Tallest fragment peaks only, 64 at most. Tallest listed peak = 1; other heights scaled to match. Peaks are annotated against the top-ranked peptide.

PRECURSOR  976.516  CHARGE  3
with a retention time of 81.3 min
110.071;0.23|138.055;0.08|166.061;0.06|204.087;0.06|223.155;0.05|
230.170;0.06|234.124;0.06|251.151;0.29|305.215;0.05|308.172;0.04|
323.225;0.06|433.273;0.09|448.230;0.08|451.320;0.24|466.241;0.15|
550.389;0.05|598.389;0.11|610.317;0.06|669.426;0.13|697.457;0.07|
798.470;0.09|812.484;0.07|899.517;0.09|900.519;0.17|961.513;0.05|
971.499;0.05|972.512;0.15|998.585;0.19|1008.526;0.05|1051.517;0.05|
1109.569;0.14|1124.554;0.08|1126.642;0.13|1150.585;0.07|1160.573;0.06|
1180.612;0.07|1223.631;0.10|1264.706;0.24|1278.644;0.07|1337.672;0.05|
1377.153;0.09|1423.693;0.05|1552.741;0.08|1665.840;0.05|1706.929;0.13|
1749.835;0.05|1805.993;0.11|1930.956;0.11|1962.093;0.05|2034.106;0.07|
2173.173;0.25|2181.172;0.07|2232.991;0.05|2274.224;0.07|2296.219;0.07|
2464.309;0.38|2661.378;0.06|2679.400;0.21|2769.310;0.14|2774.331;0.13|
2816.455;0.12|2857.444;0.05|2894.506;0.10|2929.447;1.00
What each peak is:
mz,ion
451.320,y(1)
598.389,y(2)
669.426,y(3)
798.470,y(4)
899.517,y(5)
998.585,y(6)
1126.642,y(7)
251.151,b(2)
308.172,b(3)
466.241,b(5)
1008.526,b(10)
223.155,a(2)
110.071,imm(H)
305.215,intact tag
Candidate: LHGGTPANFLDVGGGATVHQVTEAFK[TMTpro] (confidence 90%)
Mods: a TMTpro tag on K26
Formula: C125[13C]7H204N34[15N]2O39
Backbone bonds with an ion: 11 of 25
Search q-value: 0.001
Protein match: Succinate--CoA ligase [ADP-forming] subunit beta, mitochondrial (Sucla2, A0A8I6A1U8)
Organism: Rattus norvegicus

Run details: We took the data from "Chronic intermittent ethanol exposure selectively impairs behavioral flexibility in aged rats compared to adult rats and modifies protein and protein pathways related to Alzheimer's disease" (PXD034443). Origin (species): Rattus norvegicus. Experimental condition: material: hippocampus; time: young adult (8 weeks old at start); tmt mix: ethanol gavage and water gavage rats; fraction: 1. Digestion: trypsin. The mass spectrometer was Q Exactive HF.